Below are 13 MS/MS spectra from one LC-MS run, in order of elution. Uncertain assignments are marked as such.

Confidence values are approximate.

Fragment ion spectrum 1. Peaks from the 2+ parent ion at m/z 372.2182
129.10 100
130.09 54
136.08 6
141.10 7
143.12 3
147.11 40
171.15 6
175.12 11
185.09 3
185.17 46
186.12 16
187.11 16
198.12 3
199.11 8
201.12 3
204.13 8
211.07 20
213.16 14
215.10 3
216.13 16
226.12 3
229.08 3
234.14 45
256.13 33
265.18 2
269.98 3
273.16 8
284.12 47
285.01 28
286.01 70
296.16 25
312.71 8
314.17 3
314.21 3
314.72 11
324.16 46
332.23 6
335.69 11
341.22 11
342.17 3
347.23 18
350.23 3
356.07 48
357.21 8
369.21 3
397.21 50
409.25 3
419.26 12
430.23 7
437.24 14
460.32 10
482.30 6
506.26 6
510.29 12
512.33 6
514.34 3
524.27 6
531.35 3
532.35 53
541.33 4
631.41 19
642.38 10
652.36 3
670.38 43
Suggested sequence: TAE(-h2o)IISK (75%); or T(-h2o)AEIISK (15%)
Protein's organism: Clostridioides difficile; Neutral mass: 742.422 Da
Identified fragments for the first candidate: 129.10 y1-H2O+, 130.09 y1-NH3+, 147.11 y1+, 216.13 y2-H2O+, 234.14 y2+, 256.13 a3+, 284.12 b3+, 296.16 int AE(-h2o)I, 314.21 int IIS, 347.23 y3+, 369.21 a4+, 397.21 b4+, 409.25 int AE(-h2o)II, 460.32 y4+, 482.30 a5+, 510.29 b5+, 642.38 y6+

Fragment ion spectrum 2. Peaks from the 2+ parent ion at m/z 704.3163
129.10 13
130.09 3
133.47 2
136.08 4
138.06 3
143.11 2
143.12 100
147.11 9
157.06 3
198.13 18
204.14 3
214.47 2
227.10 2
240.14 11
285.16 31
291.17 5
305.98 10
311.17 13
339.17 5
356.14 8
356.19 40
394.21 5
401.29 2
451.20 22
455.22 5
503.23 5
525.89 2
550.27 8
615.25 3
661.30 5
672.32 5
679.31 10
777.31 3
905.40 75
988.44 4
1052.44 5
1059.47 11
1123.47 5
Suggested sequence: (cam)-LNAM(ox)PEEVC(cam)SGK (70%)
Neutral mass: 1406.618 Da
Identified fragments: 129.10 y1-H2O+, 130.09 y1-NH3+, 143.12 a1+, 147.11 y1+, 204.14 y2+, 227.10 int PE, 285.16 b2+, 291.17 y3+, 339.17 b3-NH3+, 356.14 int PEE, 356.19 b3+, 451.20 y4+, 455.22 int PEEV, 503.23 b4+, 550.27 y5+, 615.25 int PEEVC(cam), 661.30 y6-H2O+, 672.32 parent-CH4SO++, 679.31 y6+, 905.40 y8+, 988.44 y9-CH4SO+, 1052.44 y9+, 1059.47 y10-CH4SO+

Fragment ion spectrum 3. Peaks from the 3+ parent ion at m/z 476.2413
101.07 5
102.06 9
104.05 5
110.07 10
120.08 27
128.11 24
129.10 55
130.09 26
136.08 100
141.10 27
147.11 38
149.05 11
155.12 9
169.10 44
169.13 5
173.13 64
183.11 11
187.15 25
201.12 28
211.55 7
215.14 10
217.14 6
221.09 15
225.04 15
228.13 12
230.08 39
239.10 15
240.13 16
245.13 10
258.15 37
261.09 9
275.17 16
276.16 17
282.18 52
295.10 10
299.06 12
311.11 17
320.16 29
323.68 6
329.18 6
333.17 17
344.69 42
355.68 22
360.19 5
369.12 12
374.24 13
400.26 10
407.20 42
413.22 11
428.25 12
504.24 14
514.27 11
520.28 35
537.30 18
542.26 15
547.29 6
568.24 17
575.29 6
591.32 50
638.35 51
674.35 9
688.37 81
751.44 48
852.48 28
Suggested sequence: YM(ox)KEVAPALMEK via the M+1 peak (99%)
Modifications: oxidation on M2; Bonds covered: 8 of 11; Protein's organism: Clostridioides difficile; Neutral mass: 1425.702 Da (M+1 peak)
Identified fragments: 102.06 imm(E), 104.05 imm(M), 129.10 y1-H2O+, 130.09 y1-NH3+, 136.08 imm(Y), 147.11 y1+, 240.13 int APA, 258.15 y2-H2O+, 276.16 y2+, 282.18 int PAL, 311.11 b2+, 344.69 y6++, 407.20 y3+, 413.22 int PALM, 428.25 int KEVA, 504.24 b4-CH4SO+, 520.28 y4+, 542.26 int PALME, 568.24 b4+, 591.32 y5+, 674.35 b6-CH4SO+, 688.37 y6+

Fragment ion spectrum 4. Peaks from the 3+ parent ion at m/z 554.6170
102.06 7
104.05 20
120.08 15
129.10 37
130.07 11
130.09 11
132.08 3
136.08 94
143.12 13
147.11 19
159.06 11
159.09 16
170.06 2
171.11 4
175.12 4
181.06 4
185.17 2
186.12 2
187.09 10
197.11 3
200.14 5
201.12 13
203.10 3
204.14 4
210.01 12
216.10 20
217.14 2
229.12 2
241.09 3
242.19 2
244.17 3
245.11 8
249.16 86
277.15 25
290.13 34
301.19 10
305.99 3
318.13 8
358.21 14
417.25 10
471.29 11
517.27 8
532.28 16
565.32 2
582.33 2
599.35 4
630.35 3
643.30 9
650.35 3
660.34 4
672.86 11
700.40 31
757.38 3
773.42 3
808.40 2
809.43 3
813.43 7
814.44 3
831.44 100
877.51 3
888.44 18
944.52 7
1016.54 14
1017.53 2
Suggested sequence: MWTNIKDIQN(deam)GNVK (98%)
Modifications: deamidation on N10; Bonds covered: 9 of 13; Protein's organism: Clostridioides difficile; Neutral mass: 1660.829 Da
Identified fragments: 104.05 imm(M), 129.10 y1-H2O+, 130.09 y1-NH3+, 147.11 y1+, 159.09 imm(W), 290.13 a2+, 318.13 b2+, 417.25 y4+, 532.28 y5+, 565.32 y10++, 643.30 y6-NH3+, 660.34 y6+, 672.86 y12++, 757.38 b6-NH3+, 773.42 y7+, 888.44 y8+, 1016.54 y9+

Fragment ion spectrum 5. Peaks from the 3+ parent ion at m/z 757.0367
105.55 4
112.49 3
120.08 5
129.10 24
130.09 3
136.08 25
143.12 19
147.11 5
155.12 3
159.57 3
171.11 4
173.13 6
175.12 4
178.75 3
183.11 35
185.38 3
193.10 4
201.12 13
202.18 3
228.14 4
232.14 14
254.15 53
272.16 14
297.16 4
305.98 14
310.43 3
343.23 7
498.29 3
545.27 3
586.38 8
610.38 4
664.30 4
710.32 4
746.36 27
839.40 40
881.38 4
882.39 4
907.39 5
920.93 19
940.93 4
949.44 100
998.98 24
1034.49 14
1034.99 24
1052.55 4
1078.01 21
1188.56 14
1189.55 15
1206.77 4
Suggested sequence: LSAVGYGEFRPIAENSSEEGR via the M+1 peak (99%)
Modifications: none; Bonds covered: 10 of 20; Protein's organism: Clostridioides difficile; Neutral mass: 2268.088 Da (M+1 peak)
Identified fragments: 120.08 imm(F), 136.08 imm(Y), 143.12 int AV-CO, 171.11 int AV, 173.13 a2+, 175.12 y1+, 183.11 b2-H2O+, 201.12 b2+, 228.14 int AVG, 232.14 y2+, 254.15 b3-H2O+, 272.16 b3+, 746.36 y13++, 839.40 y15++, 920.93 y16++, 940.93 y17-NH3++, 949.44 y17++, 998.98 y18++, 1034.49 y19++, 1034.99 y19++ 13C, 1078.01 y20++, 1188.56 y11+

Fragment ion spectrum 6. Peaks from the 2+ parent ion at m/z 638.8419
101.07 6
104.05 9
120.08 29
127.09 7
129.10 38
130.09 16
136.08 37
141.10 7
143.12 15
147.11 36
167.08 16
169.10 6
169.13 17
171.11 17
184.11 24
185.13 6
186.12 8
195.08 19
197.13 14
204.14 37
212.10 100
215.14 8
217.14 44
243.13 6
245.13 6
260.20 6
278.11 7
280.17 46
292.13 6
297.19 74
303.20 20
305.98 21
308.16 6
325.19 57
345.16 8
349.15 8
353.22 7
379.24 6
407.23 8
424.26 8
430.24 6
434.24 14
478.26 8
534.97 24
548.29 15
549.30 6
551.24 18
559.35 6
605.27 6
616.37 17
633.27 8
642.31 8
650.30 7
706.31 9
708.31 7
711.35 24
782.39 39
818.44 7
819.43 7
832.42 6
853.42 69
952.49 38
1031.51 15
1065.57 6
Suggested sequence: (+26)-QGIVAAYNMVGK (75%)
Neutral mass: 1275.669 Da
Identified fragments: 101.07 imm(Q), 104.05 imm(M), 127.09 a1+, 129.10 y1-H2O+, 130.09 y1-NH3+, 136.08 imm(Y), 143.12 int GI-CO, 147.11 y1+, 171.11 int GI, 184.11 a2+, 186.12 y2-H2O+, 195.08 b2-NH3+, 204.14 y2+, 212.10 b2+, 278.11 int YN, 297.19 a3+, 303.20 y3+, 308.16 b3-NH3+, 325.19 b3+, 345.16 int NMV, 349.15 int AYN, 407.23 b4-NH3+, 424.26 b4+, 434.24 y4+, 478.26 b5-NH3+, 548.29 y5+, 549.30 b6-NH3+, 711.35 y6+, 782.39 y7+, 853.42 y8+, 952.49 y9+, 1065.57 y10+

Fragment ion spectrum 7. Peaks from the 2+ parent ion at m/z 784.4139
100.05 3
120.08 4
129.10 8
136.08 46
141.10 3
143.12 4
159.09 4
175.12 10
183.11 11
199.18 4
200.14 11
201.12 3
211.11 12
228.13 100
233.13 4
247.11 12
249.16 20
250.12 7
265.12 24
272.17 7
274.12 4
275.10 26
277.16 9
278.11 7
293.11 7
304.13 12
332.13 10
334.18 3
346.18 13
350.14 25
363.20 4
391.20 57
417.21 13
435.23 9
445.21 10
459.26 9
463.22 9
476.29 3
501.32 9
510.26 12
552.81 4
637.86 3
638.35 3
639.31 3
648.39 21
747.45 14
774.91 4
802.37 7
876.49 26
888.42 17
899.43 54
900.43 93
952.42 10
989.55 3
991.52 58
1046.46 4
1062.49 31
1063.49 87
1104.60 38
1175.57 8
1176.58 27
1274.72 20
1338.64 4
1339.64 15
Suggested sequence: EYGLIDEVFTKRP via the M+1 peak (99%)
Modifications: none; Bonds covered: 9 of 12; Protein's organism: Clostridioides difficile; Neutral mass: 1566.813 Da (M+1 peak)
Identified fragments: 120.08 imm(F), 136.08 imm(Y), 265.12 a2+, 272.17 y2+, 275.10 b2-H2O+, 293.11 b2+, 332.13 b3-H2O+, 334.18 int YGL, 350.14 b3+, 435.23 a4+, 445.21 b4-H2O+, 463.22 b4+, 476.29 int VFTK, 501.32 y4+, 552.81 y9++, 637.86 y11++, 648.39 y5+, 747.45 y6+, 774.91 parent-H2O++, 802.37 b7-H2O+, 876.49 y7+, 991.52 y8+, 1104.60 y9+, 1274.72 y11+

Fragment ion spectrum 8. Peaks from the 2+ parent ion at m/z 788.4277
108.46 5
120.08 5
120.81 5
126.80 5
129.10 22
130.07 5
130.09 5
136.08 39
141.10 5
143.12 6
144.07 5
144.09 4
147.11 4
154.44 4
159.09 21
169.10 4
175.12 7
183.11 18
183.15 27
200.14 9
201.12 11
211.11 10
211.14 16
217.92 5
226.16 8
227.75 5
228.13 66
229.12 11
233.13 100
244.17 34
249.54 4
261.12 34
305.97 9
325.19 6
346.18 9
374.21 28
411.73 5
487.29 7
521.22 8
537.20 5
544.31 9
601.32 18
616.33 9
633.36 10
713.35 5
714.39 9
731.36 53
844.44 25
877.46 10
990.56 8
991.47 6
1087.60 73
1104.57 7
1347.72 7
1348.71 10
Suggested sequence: INPYPLYIEDIPK via the M+1 peak (99%)
Modifications: none; Bonds covered: 9 of 12; Protein's organism: Clostridioides difficile; Neutral mass: 1574.841 Da (M+1 peak)
Identified fragments: 129.10 y1-H2O+, 130.09 y1-NH3+, 136.08 imm(Y), 147.11 y1+, 200.14 a2+, 211.11 b2-NH3+, 226.16 y2-H2O+, 228.13 b2+, 244.17 y2+, 325.19 b3+, 374.21 int YPL, 487.29 int PLYI, 521.22 int YIED, 544.31 y9++, 601.32 y5+, 616.33 int PLYIE, 714.39 y6+, 731.36 int PLYIED, 877.46 y7+, 990.56 y8+, 1087.60 y9+, 1347.72 y11+, 1348.71 y11+ 13C

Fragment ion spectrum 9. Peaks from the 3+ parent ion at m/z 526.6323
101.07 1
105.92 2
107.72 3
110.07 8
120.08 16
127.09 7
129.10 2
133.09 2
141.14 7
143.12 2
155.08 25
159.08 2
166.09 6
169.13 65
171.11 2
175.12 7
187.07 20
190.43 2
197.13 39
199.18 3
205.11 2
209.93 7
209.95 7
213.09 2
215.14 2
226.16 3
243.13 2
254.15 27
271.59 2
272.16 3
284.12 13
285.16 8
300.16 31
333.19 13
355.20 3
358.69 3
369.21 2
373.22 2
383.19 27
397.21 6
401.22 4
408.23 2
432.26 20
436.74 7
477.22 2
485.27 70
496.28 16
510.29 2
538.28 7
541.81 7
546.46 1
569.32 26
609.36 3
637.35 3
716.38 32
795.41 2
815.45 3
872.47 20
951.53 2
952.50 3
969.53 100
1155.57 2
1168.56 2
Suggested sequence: (+26)-VAGELLPGVFHVSAR (90%)
Modifications: an acetaldehyde adduct on the N-terminus; Bonds covered: 12 of 14; Protein's organism: Clostridioides difficile; Neutral mass: 1576.875 Da
Identified fragments: 110.07 imm(H), 120.08 imm(F), 127.09 int PG-CO, 155.08 int PG, 159.08 int SA, 169.13 a2+, 175.12 y1+, 187.07 int GE, 197.13 b2+, 215.14 int EL-CO, 226.16 a3+, 243.13 int EL, 254.15 b3+, 285.16 y5++, 300.16 int GEL, 333.19 y3+, 355.20 a4+, 358.69 y6++, 383.19 b4+, 401.22 int PGVF, 408.23 y7++, 432.26 y4+, 436.74 y8++, 485.27 y9++, 496.28 b5+, 541.81 y10++, 569.32 y5+, 609.36 b6+, 716.38 y6+, 815.45 y7+, 872.47 y8+, 952.50 y9-NH3+, 969.53 y9+

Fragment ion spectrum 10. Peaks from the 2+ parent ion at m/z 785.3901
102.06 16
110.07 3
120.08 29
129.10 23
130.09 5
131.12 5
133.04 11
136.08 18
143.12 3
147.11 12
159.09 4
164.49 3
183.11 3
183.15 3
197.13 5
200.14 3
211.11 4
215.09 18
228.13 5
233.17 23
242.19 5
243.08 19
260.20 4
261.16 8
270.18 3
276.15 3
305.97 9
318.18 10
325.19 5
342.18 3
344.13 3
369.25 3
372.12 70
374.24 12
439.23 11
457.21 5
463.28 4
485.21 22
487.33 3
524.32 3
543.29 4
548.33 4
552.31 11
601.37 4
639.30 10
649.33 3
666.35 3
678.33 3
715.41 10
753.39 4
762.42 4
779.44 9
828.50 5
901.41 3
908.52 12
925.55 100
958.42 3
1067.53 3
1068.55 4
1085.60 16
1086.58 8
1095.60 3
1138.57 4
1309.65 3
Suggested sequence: C(pyrocam)VELC(cam)PLNNINLK (75%)
Neutral mass: 1568.766 Da
Identified fragments: 102.06 imm(E), 129.10 y1-H2O+, 130.09 y1-NH3+, 133.04 imm(C(cam)), 147.11 y1+, 200.14 int LN-CO, 215.09 a2+, 228.13 int LN, 242.19 y2-H2O+, 243.08 b2+, 260.20 y2+, 325.19 int PLN, 342.18 int LNN, 344.13 a3+, 372.12 b3+, 374.24 y3+, 457.21 a4+, 463.28 y8++, 485.21 b4+, 487.33 y4+, 543.29 y9++, 552.31 int PLNNI, 601.37 y5+, 715.41 y6+, 828.50 y7+, 908.52 y8-NH3+, 925.55 y8+, 1068.55 y9-NH3+

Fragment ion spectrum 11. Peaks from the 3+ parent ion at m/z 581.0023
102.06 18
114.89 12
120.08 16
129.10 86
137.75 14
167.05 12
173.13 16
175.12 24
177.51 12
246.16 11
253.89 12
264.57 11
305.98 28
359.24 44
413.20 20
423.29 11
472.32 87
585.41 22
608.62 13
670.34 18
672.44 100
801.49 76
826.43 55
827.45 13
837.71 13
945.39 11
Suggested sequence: GVKPSLDELESLLIAR via the M+1 peak (99%)
Modifications: none; Bonds covered: 8 of 15; Protein's organism: Clostridioides difficile; Neutral mass: 1739.985 Da (M+1 peak)
Identified fragments: 102.06 imm(E), 129.10 a2+, 175.12 y1+, 246.16 y2+, 359.24 y3+, 413.20 int PSLD, 472.32 y4+, 585.41 y5+, 672.44 y6+, 801.49 y7+, 826.43 b8+

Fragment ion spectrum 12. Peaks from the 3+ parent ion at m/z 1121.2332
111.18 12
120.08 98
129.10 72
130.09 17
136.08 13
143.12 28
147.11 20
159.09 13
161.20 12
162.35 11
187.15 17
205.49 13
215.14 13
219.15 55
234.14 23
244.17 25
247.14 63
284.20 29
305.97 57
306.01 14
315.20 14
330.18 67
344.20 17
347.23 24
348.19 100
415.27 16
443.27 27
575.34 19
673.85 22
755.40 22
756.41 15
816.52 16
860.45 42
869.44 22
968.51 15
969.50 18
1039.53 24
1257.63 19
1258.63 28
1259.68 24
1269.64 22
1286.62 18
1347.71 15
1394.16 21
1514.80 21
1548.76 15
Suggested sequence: VFTIINTPAHN(deam)PTGYSVADDEWDKILDLSK via the M+1 peak (55%); or VFTIINTPAHNPTGYSVADDEWDKILDLSK via the M+2 peak (25%); or VFTIIN(deam)TPAHNPTGYSVADDEWDKILDLSK via the M+1 peak (10%)
Protein's organism: Clostridioides difficile; Neutral mass: 3360.678 Da (M+1 peak)
Identified fragments for the first candidate: 120.08 imm(F), 129.10 y1-H2O+, 130.09 y1-NH3+, 136.08 imm(Y), 147.11 y1+, 159.09 imm(W), 219.15 a2+, 234.14 y2+, 247.14 b2+, 330.18 b3-H2O+, 347.23 y3+, 348.19 b3+, 443.27 b4-H2O+, 575.34 y5+, 816.52 y7+, 1286.62 y23++, 1394.16 y25++, 1548.76 y28-H2O++

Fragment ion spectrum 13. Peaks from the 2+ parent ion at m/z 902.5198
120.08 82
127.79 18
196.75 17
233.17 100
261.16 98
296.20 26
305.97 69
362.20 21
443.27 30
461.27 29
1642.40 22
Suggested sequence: FIISLLDDNLALIGTGK via the M+1 peak (60%)
Neutral mass: 1803.025 Da (M+1 peak)
Identified fragments: 120.08 imm(F), 233.17 a2+, 261.16 b2+, 362.20 y4+, 443.27 b4-H2O+, 461.27 b4+

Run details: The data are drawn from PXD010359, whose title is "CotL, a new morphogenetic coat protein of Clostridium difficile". The sample was taken from Clostridioides difficile 630. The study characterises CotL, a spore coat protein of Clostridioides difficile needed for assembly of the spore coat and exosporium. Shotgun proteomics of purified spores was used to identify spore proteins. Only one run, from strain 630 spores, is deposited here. Spore protein pellets in 8 M urea/100 mM NH4HCO3, sonicated, reduced (TCEP), alkylated (iodoacetamide), digested with Lys-C then trypsin, C18 desalted; nLC-1000 coupled to Q Exactive HF, DDA. Recorded for this sample: strain: 630; material: spores; extract: total spore proteins, urea 8 M. Enzyme: trypsin. Acquired on Q Exactive HF with HCD.